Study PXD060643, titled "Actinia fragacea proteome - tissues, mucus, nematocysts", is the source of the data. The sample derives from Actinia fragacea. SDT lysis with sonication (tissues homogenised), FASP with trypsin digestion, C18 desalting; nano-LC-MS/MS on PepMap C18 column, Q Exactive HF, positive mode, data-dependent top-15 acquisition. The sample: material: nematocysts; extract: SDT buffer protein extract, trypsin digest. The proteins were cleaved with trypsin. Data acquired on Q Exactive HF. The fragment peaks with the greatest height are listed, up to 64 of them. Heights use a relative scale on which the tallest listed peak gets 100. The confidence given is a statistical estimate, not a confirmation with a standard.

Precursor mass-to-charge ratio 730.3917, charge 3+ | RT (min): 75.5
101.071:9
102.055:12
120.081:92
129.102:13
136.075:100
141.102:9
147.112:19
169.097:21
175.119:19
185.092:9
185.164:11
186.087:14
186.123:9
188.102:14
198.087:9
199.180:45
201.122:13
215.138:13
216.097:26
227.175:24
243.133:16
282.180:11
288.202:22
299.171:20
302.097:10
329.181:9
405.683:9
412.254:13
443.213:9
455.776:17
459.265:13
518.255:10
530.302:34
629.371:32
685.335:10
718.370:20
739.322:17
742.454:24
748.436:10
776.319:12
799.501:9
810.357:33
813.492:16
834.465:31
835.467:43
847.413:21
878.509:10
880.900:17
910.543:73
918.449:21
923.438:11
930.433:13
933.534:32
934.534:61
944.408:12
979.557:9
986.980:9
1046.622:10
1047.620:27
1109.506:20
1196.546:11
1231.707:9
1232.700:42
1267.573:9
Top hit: LEEALEIGGFGYPALVAVNAR, 0.99
PTMs: none
Molecular formula: C100H157N25O30
Theoretical neutral mass: 2188.1528 Da
Mass error: +0.2 ppm
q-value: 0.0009
Observed mass: 2188.153 Da
Order not shown by the fragments: L1-E2, E3-A4, L5-E6, I7-Y12, V18-A20
Marked peaks:
102.055 → imm. E
120.081 → imm. F
136.075 → imm. Y
175.119 → y1+
215.138 → a2+
243.133 → b2+
282.180 → internal PAL
443.213 → b4+
455.776 → y9++
459.265 → y4+
530.302 → y5+
629.371 → y6+
685.335 → b6+
742.454 → y7+
813.492 → y8+
910.543 → y9+